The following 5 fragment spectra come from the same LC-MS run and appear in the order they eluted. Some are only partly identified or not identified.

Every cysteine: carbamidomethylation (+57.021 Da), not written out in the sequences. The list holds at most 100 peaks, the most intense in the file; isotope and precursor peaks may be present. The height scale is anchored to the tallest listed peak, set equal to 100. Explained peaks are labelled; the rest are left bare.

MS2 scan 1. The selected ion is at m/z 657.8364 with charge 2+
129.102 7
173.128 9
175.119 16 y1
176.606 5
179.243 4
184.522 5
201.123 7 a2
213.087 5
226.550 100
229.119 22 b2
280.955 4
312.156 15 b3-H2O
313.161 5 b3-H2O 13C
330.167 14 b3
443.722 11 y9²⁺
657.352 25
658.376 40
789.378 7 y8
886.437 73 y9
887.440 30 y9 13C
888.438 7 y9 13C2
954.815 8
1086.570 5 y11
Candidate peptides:
1. VETVPEASNAAAR, probable, 90%

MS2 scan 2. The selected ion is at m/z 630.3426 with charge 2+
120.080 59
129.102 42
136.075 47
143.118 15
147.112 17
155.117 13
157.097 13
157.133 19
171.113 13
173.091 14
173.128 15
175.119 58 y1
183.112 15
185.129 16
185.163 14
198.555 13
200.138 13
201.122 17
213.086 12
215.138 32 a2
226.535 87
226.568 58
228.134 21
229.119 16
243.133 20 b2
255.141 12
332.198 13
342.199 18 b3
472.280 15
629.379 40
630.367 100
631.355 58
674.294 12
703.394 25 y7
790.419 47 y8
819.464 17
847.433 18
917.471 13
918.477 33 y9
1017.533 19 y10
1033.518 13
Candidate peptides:
1. ELVQSGMVAIGR, likely, 80%

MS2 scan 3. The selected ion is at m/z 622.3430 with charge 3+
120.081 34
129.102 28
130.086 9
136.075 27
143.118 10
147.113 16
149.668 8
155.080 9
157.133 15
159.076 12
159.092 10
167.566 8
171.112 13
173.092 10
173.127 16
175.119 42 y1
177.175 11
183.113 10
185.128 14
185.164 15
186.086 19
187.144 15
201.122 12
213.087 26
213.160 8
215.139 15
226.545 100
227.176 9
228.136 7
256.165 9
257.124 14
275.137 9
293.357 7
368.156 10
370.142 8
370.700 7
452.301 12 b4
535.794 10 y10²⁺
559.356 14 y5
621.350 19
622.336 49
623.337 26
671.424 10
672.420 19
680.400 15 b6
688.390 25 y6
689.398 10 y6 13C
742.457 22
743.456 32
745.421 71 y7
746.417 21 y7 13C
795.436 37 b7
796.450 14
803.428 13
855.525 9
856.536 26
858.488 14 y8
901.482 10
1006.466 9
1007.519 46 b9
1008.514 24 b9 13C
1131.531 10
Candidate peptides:
1. RPVVIDDPDLGETIAVR, confident, 99%

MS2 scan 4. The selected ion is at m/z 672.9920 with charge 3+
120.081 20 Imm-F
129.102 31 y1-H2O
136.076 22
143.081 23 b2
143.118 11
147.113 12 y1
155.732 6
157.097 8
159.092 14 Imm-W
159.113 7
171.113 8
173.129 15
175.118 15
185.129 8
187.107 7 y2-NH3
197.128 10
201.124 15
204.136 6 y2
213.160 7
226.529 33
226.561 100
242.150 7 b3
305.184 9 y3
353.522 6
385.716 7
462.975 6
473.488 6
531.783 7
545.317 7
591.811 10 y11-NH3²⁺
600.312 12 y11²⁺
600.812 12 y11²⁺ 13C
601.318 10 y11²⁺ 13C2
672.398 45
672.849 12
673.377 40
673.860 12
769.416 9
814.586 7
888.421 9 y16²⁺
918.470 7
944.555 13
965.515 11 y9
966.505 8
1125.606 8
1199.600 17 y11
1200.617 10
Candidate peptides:
1. AAVDSGWMPHTFQVGQTGK, probable, 90%

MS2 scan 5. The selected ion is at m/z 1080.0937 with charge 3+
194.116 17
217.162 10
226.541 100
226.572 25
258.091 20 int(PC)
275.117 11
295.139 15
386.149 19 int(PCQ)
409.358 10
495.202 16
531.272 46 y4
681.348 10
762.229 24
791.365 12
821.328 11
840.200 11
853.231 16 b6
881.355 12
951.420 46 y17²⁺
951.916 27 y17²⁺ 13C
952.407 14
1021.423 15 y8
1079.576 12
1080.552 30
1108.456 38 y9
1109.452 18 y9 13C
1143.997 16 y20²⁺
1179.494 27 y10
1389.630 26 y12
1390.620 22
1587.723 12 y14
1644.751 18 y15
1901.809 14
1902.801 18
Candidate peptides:
1. (ac)-SCCDQCVPCQPCGPTPLASSCNEPCVR, probable, 90%

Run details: Recorded for this sample: material: tomb wall material. Enzyme: trypsin. Acquired on Orbitrap Exploris 480 with HCD.